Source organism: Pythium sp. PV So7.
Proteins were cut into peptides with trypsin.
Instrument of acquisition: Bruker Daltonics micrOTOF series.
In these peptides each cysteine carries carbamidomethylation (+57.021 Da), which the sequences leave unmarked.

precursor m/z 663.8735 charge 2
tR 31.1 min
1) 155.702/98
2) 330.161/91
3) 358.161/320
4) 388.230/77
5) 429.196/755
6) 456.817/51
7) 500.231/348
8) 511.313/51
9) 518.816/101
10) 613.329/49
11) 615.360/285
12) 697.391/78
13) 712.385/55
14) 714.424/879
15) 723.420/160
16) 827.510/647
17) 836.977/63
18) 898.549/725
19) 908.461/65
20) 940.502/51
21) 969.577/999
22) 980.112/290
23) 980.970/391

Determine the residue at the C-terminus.
That is arginine (R).

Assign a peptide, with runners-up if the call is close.
* (+42.01)-SDIAAIVNLVNR - 0.99

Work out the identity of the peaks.
330.161 = a(3), 358.161 = b(3), 388.230 = y(3), 429.196 = b(4), 500.231 = b(5), 613.329 = b(6), 615.360 = y(5), 697.391 = y(6)-NH3, 712.385 = b(7), 714.424 = y(6), 827.510 = y(7), 898.549 = y(8), 969.577 = y(9)

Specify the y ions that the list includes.
y3, y5, y6, y7, y8 and y9.